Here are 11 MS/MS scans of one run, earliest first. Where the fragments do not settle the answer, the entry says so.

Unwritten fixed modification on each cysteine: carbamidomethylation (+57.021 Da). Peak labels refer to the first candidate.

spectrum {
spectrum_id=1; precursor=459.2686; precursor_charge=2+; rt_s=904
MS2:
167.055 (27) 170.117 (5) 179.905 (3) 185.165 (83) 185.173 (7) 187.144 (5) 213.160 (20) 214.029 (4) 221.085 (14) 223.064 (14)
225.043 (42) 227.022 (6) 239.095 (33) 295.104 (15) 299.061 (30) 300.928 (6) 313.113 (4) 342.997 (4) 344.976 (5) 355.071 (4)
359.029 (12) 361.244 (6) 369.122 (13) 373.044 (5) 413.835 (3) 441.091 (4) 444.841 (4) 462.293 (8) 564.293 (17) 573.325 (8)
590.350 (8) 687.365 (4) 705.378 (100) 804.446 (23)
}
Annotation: y2 at 361.24, y3 at 462.29, y4 at 590.35, y5 at 705.38, y6 at 804.45, b2 at 213.16, y4-NH3 at 573.33, y5-H2O at 687.37, a2 at 185.17
Candidates:
  LVDQTK[+86.0368]K (prob. 0.85)
Chemical formula: C40H72N10O14
Precursor neutral mass: 916.523 Da
Residues whose order the peaks leave open: K6-K7

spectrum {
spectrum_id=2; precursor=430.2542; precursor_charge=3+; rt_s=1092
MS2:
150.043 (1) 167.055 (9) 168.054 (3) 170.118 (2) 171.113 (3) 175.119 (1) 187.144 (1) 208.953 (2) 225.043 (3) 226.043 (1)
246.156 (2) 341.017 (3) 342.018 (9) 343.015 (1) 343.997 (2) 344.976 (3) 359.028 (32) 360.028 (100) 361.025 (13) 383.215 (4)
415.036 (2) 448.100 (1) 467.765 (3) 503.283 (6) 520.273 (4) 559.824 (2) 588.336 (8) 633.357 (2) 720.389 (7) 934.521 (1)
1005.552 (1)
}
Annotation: y1 at 175.12, y2 at 246.16, y3 at 383.22, y4 at 520.27, y5 at 633.36, y6 at 720.39, y7 at 934.52, y7^2 at 467.77, y8 at 1005.55, y8^2 at 503.28, y9^2 at 559.82, y10^2 at 588.34, b2 at 171.11
Candidates:
  LGLAK[+86.0368]SIHHAR (prob. 0.90)
Chemical formula: C57H97N19O15
Precursor neutral mass: 1287.741 Da
Residues whose order the peaks leave open: none

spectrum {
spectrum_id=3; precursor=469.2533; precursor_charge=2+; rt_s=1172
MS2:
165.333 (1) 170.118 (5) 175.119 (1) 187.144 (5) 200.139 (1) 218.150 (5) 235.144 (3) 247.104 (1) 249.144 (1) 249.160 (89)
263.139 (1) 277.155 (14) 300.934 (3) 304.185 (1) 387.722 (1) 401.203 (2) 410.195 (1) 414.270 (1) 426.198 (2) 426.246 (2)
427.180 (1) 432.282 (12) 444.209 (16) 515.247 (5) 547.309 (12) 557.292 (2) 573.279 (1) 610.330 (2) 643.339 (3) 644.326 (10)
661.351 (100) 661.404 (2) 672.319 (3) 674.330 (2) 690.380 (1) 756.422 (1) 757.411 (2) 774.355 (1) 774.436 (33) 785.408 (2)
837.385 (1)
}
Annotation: y2 at 218.15, y3 at 432.28, y4 at 547.31, y5 at 661.35, y6 at 774.44, y6^2 at 387.72, b2 at 277.16, y2-H2O at 200.14, y3-H2O at 414.27, y5-H2O at 643.34, y5-NH3 at 644.33, y6-H2O at 756.42, y6-NH3 at 757.41, a2 at 249.16, internal DK[+86.0368]A at 401.20, internal NDK[+86.0368] at 444.21, internal NDK[+86.0368]A at 515.25, internal LNDK[+86.0368] at 557.29
Candidates:
  YLNDK[+86.0368]AK (prob. 0.90)
Chemical formula: C42H68N10O14
Precursor neutral mass: 936.492 Da
Residues whose order the peaks leave open: A6-K7

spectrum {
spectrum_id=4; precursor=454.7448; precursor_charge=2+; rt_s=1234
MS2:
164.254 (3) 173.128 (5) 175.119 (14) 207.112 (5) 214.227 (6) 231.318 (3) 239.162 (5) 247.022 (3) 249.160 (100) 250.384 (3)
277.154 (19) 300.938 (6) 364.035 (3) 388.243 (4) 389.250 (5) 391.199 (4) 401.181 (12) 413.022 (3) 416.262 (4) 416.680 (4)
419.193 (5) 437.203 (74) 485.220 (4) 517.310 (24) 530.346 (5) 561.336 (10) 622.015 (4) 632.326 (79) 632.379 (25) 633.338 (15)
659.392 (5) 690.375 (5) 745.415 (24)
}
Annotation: y1 at 175.12, y3 at 389.25, y6 at 745.42, b2 at 277.15, a2 at 249.16
Candidates:
  YLQDLTR (prob. 0.50)
  LYDAGK[+86.0368]R (prob. 0.10)
More than one sequence is compatible with the scan.
Precursor neutral mass: 907.475 Da

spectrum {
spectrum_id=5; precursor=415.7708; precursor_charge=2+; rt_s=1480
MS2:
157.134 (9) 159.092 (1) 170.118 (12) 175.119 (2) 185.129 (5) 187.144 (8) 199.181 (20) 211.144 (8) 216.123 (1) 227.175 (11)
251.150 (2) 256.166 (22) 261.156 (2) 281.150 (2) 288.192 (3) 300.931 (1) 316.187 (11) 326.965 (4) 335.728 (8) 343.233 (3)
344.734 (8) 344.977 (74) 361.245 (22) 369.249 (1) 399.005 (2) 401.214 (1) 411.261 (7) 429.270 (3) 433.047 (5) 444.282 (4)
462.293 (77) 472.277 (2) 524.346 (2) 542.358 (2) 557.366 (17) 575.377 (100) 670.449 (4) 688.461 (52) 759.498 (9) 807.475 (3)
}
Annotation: y2 at 361.25, y3 at 462.29, y4 at 575.38, y4^2 at 288.19, y5 at 688.46, y5^2 at 344.73, y6 at 759.50, b3 at 256.17, b4 at 369.25, y2-H2O at 343.23, y3-H2O at 444.28, y4-H2O at 557.37, y5-H2O at 670.45, y5-H2O^2 at 335.73, internal AI-CO at 157.13, internal AI at 185.13, internal IL-CO at 199.18, internal IL at 227.18, internal TK[+86.0368] at 316.19, internal LTK[+86.0368]-H2O at 411.26, internal LTK[+86.0368] at 429.27, internal ILTK[+86.0368] at 542.36
Candidates:
  AAILTK[+86.0368]K (prob. 0.40)
  AAILTKK[+86.0368] (prob. 0.35)
  AALLTK[+86.0368]K (prob. 0.15)
Precursor neutral mass: 829.527 Da

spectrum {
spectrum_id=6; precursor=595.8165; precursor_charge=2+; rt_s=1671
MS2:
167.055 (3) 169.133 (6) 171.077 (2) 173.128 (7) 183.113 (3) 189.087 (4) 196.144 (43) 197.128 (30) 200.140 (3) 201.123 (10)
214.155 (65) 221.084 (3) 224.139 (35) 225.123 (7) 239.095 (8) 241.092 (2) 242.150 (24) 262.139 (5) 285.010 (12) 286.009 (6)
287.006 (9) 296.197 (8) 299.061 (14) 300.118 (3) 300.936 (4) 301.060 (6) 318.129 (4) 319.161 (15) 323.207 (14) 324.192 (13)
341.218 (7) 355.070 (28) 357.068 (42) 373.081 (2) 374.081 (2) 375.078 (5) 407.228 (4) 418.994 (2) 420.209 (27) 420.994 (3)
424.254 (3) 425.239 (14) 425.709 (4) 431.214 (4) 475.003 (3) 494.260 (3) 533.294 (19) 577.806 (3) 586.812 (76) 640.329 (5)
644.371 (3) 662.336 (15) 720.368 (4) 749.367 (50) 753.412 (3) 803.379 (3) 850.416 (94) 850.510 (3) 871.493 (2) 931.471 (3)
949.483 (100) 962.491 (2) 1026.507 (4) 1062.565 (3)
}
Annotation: y2 at 262.14, y3 at 319.16, y4 at 420.21, y5 at 533.29, y6 at 662.34, y7 at 749.37, y8 at 850.42, y8^2 at 425.71, y9 at 949.48, y10 at 1062.57, b2 at 242.15, b3 at 341.22, y9-H2O at 931.47, b2-H2O at 224.14, b2-NH3 at 225.12, b3-H2O at 323.21, b3-NH3 at 324.19, b4-H2O at 424.25, b4-NH3 at 425.24, b6-H2O at 640.33, b7-H2O at 753.41, b10-H2O at 1026.51, a2 at 214.16, parent-H2O^2 at 586.81, internal TS-H2O at 171.08, internal VT-CO at 173.13, internal VT-H2O at 183.11, internal TS at 189.09, internal VT at 201.12, internal TSE-H2O at 300.12, internal TSE at 318.13, internal TSEI at 431.21
Candidates:
  QIVTSEITGDK (prob. 0.99)
Chemical formula: C50H87N13O20
Precursor neutral mass: 1189.618 Da
Cleavage: one end was not made by the enzyme
Residues whose order the peaks leave open: D10-K11

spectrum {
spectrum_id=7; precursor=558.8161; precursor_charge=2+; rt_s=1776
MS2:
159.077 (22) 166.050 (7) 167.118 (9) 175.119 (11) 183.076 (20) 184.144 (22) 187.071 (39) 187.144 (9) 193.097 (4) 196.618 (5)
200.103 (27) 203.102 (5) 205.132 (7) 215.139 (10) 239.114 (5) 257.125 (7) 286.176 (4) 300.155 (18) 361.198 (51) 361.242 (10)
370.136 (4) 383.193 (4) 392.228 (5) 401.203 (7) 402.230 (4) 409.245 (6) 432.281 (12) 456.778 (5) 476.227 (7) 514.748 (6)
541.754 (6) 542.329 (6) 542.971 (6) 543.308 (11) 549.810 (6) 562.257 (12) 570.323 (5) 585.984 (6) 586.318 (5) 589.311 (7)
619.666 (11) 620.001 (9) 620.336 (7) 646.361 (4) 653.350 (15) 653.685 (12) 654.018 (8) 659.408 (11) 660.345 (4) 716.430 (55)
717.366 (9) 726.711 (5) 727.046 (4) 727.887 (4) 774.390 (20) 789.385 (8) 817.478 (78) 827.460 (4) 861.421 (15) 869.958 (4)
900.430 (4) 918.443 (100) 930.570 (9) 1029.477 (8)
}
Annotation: y2 at 361.24, y3 at 432.28, y5 at 659.41, y6 at 716.43, y7 at 817.48, y7^2 at 409.25, y8 at 930.57, b2 at 187.07, b3 at 300.16, b4 at 401.20, y4-H2O at 542.33, y4-NH3 at 543.31, y8-H2O^2 at 456.78, b4-H2O at 383.19, a2 at 159.08, parent-H2O^2 at 549.81, internal ALT at 286.18
Candidates:
  DALTGVQAK[+86.0368]K (prob. 0.90)
Chemical formula: C48H85N13O17
Precursor neutral mass: 1115.618 Da
Residues whose order the peaks leave open: D1-A2, V6-Q7, K9-K10

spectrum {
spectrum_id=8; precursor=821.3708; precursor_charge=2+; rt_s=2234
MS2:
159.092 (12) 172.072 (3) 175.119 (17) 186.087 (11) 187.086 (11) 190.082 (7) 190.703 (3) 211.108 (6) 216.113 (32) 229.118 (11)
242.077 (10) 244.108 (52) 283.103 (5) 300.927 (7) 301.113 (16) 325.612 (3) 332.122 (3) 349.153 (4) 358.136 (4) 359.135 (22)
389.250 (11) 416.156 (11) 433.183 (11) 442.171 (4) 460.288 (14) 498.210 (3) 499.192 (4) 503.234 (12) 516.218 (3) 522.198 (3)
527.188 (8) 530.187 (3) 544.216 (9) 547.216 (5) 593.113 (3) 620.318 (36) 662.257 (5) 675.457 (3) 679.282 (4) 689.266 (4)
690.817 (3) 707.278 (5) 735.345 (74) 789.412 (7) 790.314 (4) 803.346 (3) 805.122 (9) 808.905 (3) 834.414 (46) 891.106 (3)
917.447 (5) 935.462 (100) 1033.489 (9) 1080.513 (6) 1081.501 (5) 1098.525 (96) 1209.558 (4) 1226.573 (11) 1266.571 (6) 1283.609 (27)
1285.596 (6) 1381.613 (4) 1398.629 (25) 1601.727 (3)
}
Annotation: y1 at 175.12, y2 at 389.25, y3 at 460.29, y4 at 620.32, y5 at 735.35, y6 at 834.41, y7 at 935.46, y8 at 1098.53, y9 at 1226.57, y10 at 1283.61, y11 at 1398.63, b2 at 244.11, b3 at 359.14, b4 at 416.16, b5 at 544.22, b6 at 707.28, y7-H2O at 917.45, y8-H2O at 1080.51, y8-NH3 at 1081.50, y9-NH3 at 1209.56, y10-NH3 at 1266.57, y11-NH3 at 1381.61, y11-H2O^2 at 690.82, b5-NH3 at 527.19, b6-H2O at 689.27, b7-H2O at 790.31, a2 at 216.11, a5 at 516.22, a6 at 679.28, internal GQ at 186.09, internal N[+0.9840]GQ at 301.11, internal GQY at 349.15, imm(W) at 159.09
Candidates:
  GWN[+0.9840]GQYTVDCAK[+86.0368]R (prob. 0.90)
Chemical formula: C70H104N20O24S
Precursor neutral mass: 1640.727 Da
Residues whose order the peaks leave open: G1-W2

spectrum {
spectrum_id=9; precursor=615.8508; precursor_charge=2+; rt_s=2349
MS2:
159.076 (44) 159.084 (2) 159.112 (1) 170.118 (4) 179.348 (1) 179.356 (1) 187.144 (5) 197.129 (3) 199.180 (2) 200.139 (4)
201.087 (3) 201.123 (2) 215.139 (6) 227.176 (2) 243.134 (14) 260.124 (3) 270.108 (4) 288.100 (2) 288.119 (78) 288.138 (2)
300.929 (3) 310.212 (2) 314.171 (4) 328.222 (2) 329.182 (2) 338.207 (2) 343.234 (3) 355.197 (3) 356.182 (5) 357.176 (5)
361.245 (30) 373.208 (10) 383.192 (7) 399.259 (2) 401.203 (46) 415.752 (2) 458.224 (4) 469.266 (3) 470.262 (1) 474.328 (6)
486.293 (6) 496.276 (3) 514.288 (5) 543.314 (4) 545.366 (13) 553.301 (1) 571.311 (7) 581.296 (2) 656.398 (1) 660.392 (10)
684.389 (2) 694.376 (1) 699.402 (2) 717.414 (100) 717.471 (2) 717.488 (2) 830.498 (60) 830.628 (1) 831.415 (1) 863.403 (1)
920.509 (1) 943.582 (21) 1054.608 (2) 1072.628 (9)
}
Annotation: y2 at 361.25, y3 at 474.33, y4 at 545.37, y5 at 660.39, y6 at 717.41, y7 at 830.50, y7^2 at 415.75, y8 at 943.58, y9 at 1072.63, b2 at 159.08, b3 at 288.12, b4 at 401.20, b5 at 514.29, b6 at 571.31, y2-H2O at 343.23, y6-H2O at 699.40, y9-H2O at 1054.61, b3-H2O at 270.11, b4-H2O at 383.19, b5-H2O at 496.28, b6-H2O at 553.30, a3 at 260.12, a4 at 373.21, a5 at 486.29, a6 at 543.31, internal LI-CO at 199.18, internal AE at 201.09, internal EL-CO at 215.14, internal LI at 227.18, internal EL at 243.13, internal AEL at 314.17, internal IK[+86.0368] at 328.22, internal IGDA at 357.18, internal AIK[+86.0368] at 399.26
Candidates:
  SAELIGDAIK[+86.0368]K (prob. 0.65)
  SAELIGDAIKK[+86.0368] (prob. 0.25)
Same sequence; the site is what is uncertain.
Precursor neutral mass: 1229.687 Da

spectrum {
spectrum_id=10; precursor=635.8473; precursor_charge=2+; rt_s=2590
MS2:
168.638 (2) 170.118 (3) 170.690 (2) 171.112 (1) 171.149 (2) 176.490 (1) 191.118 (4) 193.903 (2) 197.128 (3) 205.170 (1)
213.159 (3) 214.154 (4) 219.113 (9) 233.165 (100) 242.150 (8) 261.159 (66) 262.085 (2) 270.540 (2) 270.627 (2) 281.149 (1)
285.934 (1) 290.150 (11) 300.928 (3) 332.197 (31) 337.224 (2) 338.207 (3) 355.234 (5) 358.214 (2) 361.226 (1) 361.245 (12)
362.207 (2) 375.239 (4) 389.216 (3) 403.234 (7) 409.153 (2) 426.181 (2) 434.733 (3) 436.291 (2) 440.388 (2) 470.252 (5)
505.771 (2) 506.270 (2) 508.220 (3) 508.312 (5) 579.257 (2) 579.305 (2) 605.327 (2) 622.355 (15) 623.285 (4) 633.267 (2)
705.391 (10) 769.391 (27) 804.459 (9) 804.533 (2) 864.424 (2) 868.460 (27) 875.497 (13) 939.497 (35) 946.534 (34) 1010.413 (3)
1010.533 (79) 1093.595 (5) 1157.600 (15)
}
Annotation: y2 at 361.25, y3 at 508.31, y4 at 622.36, y5 at 769.39, y6 at 868.46, y6^2 at 434.73, y7 at 939.50, y7^2 at 470.25, y8 at 1010.53, y8^2 at 505.77, y9 at 1157.60, y9^2 at 579.31, b2 at 261.16, b3 at 332.20, b4 at 403.23, y4-NH3 at 605.33, y5-CH4SO at 705.39, y6-CH4SO at 804.46, y7-CH4SO at 875.50, y8-CH4SO at 946.53, a2 at 233.17, a4 at 375.24, internal AV at 171.11, internal FA-CO at 191.12, internal FA at 219.11, internal AAV at 242.15, internal M[+15.9949]N at 262.09, internal FAA at 290.15, internal FK[+86.0368] at 362.21, internal FAAV at 389.22, internal M[+15.9949]NF at 409.15, internal VM[+15.9949]NF at 508.22, internal M[+15.9949]NFK[+86.0368] at 623.29
Candidates:
  IFAAVM[+15.9949]NFK[+86.0368]K (prob. 0.55)
  IFAAVM[+15.9949]NFKK[+86.0368] (prob. 0.35)
Same sequence; the site is what is uncertain.
Precursor neutral mass: 1269.680 Da

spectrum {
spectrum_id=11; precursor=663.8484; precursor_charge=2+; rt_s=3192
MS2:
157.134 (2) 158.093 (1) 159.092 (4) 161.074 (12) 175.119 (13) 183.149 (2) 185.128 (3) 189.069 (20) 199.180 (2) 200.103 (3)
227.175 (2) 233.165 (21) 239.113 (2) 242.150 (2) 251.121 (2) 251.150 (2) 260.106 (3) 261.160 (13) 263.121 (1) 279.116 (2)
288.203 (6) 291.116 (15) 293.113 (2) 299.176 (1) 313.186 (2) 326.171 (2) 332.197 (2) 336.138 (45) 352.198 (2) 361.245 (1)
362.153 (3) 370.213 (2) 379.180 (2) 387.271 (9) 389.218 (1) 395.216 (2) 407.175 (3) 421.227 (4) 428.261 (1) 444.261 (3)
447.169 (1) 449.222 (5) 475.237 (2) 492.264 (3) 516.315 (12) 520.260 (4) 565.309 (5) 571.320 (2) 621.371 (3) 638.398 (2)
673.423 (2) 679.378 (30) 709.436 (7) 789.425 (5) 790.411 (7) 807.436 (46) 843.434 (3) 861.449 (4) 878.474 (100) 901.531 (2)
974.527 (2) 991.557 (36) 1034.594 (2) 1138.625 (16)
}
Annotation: y1 at 175.12, y2 at 288.20, y3 at 387.27, y4 at 516.32, y5 at 679.38, y6 at 807.44, y7 at 878.47, y8 at 991.56, y9 at 1138.63, b2 at 189.07, b3 at 336.14, b4 at 449.22, b5 at 520.26, y1-NH3 at 158.09, y6-H2O at 789.43, y6-NH3 at 790.41, y6-H2O^2 at 395.22, y7-NH3 at 861.45, y8-NH3 at 974.53, a2 at 161.07, a4 at 421.23, a5 at 492.26, internal LA-CO at 157.13, internal LA at 185.13, internal AQ at 200.10, internal FL-CO at 233.17, internal MF-CO at 251.12, internal FL at 261.16, internal MF at 279.12, internal YE at 293.11, internal LAQ at 313.19, internal FLA at 332.20
Candidates:
  GMFLAQYEVLR (prob. 0.99)
Chemical formula: C61H95N15O16S
Precursor neutral mass: 1325.682 Da
Cleavage: one end was not made by the enzyme
Residues whose order the peaks leave open: G1-M2

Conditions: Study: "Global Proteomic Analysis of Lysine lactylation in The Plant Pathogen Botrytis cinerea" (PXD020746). Proteome-wide survey of lysine lactylation in the necrotrophic plant pathogen Botrytis cinerea. Mycelial proteins from a pooled set of cultures were digested, lactylated peptides were enriched with a pan anti-lactyllysine antibody and identified by LC-MS/MS; there is no comparison between conditions. Recorded for this sample: organism: Botrytis cinerea; strain: B05.10; material: mycelium; genotype: wild type; medium: YEPD; extract: anti-lactyllysine enriched tryptic peptides. The digesting enzyme was trypsin. Measured on Q Exactive HF (HCD).